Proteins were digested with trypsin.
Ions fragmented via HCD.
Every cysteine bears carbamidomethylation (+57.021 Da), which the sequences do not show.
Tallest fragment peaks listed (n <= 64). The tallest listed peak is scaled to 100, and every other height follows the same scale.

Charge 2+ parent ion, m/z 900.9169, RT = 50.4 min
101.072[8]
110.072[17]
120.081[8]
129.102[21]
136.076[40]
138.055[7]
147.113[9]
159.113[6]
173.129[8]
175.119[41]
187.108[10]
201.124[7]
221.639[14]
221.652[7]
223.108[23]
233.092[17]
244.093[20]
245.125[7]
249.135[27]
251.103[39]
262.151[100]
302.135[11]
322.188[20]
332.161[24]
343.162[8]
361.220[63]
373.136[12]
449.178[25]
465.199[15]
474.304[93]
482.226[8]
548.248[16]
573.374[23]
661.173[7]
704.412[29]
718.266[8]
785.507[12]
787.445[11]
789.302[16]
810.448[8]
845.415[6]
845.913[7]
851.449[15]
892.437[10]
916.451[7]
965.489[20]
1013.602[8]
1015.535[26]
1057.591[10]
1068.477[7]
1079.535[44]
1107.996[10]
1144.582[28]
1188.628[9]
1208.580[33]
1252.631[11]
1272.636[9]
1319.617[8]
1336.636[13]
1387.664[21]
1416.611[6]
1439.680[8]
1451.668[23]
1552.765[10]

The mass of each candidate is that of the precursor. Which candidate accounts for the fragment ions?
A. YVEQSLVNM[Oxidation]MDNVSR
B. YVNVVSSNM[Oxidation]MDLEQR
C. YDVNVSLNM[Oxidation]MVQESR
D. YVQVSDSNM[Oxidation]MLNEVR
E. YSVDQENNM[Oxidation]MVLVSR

E; YSVDQENNM[Oxidation]MVLVSR. How many b and y ions does each candidate match? 3 for A, 1 for B, 2 for C, 1 for D and 14 for E.

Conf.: 98%
Identified fragments: 101.072 = immonium Q, 136.076 = immonium Y, 159.113 = SV-CO internal, 175.119 = y1, 187.108 = SV internal, 223.108 = a2, 233.092 = b2-H2O, 244.093 = DQ internal, 245.125 = y2-NH3, 251.103 = b2, 262.151 = y2, 302.135 = SVD internal, 332.161 = b3-H2O, 343.162 = VDQ internal, 361.220 = y3, 373.136 = DQE internal, 465.199 = b4, 474.304 = y4, 573.374 = y5, 704.412 = y6, 787.445 = y7-CH4SO, 851.449 = y7, 965.489 = y8, 1015.535 = y9-CH4SO, 1079.535 = y9, 1144.582 = y10-CH4SO, 1208.580 = y10, 1272.636 = y11-CH4SO, 1319.617 = y11-NH3, 1336.636 = y11, 1387.664 = y12-CH4SO, 1451.668 = y12